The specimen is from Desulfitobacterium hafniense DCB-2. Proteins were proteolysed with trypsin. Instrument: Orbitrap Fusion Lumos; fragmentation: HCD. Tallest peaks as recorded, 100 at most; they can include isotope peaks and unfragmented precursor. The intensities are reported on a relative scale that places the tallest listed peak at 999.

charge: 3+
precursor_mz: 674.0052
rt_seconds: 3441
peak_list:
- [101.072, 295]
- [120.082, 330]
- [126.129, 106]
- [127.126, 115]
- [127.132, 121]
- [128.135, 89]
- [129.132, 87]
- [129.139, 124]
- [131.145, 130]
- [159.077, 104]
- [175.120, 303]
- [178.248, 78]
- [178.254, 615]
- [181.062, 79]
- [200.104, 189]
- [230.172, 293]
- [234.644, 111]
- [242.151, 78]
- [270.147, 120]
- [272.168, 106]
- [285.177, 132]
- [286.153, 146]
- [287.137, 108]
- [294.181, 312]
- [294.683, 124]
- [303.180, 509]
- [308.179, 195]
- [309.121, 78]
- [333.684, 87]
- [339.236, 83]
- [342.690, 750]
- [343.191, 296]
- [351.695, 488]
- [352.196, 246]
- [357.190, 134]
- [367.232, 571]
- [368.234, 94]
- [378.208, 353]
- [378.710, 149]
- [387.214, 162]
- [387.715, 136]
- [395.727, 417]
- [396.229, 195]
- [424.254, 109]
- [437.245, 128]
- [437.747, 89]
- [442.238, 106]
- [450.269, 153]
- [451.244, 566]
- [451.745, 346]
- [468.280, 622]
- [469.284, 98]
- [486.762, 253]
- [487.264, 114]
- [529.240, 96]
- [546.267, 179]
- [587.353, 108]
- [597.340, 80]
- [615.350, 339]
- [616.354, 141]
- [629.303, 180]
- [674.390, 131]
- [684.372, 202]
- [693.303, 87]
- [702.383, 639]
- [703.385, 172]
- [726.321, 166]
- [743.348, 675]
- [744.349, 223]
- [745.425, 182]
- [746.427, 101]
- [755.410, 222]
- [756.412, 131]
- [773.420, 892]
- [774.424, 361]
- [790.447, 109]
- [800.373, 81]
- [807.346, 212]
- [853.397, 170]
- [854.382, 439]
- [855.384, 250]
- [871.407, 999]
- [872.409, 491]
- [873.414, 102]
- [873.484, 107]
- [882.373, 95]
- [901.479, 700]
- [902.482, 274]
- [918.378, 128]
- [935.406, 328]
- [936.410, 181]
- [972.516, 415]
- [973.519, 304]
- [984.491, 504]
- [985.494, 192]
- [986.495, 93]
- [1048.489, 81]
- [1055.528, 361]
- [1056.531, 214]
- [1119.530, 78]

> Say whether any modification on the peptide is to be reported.
Yes, the peptide bears a TMT 6/10/11-plex tag on the N-terminus and oxidation on M11.

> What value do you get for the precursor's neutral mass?
In daltons, 2018.994, from (m/z − 1.00728) × 3.

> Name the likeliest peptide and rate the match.
[+229.1629]-HTFSAQAIQNM[+15.9949]NEQR - very strong

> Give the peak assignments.
101.072 imm Q, 120.082 imm F, 126.129 reporter ion, 127.126 reporter ion, 127.132 reporter ion, 128.135 reporter ion, 129.132 reporter ion, 129.139 reporter ion, 131.145 reporter ion, 159.077 internal-SA, 175.120 y1, 200.104 internal-AQ, 230.172 intact tag, 234.644 b2++, 242.151 internal-IQ, 286.153 y2-NH3, 287.137 internal-SAQ, 303.180 y2, 308.179 b3++, 339.236 a1, 342.690 b4-H2O++, 343.191 b4-H2O++ isotope, 351.695 b4++, 352.196 b4++ isotope, 367.232 b1, 368.234 b1 isotope, 378.208 b5-H2O++, 378.710 b5-H2O++ isotope, 387.214 b5++, 387.715 b5++ isotope, 442.238 b6-H2O++, 450.269 b2-H2O, 451.244 b6++, 451.745 b6++ isotope, 468.280 b2, 469.284 b2 isotope, 486.762 b7++, 487.264 b7++ isotope, 529.240 y4-NH3, 546.267 y4, 587.353 a3, 597.340 b3-H2O, 615.350 b3, 616.354 b3 isotope, 629.303 y5-CH4SO, 674.390 a4, 684.372 b4-H2O, 693.303 y5, 702.383 b4, 703.385 b4 isotope, 743.348 y6-CH4SO, 744.349 y6-CH4SO isotope, 745.425 a5, 746.427 a5 isotope, 755.410 b5-H2O, 756.412 b5-H2O isotope, 773.420 b5, 774.424 b5 isotope, 807.346 y6, 871.407 y7-CH4SO, 872.409 y7-CH4SO isotope, 873.414 y7-CH4SO 2nd isotope, 873.484 a6, 901.479 b6, 902.482 b6 isotope, 918.378 y7-NH3, 935.406 y7, 936.410 y7 isotope, 972.516 b7, 973.519 b7 isotope, 984.491 y8-CH4SO, 985.494 y8-CH4SO isotope, 986.495 y8-CH4SO 2nd isotope, 1048.489 y8, 1055.528 y9-CH4SO, 1056.531 y9-CH4SO isotope, 1119.530 y9

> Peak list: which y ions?
y1, y2, y4, y5, y6, y7, y8 and y9.

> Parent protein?
Cobalamin (Vitamin B12) biosynthesis CbiG protein (Dhaf_1299, B8G237), residues 313 to 327.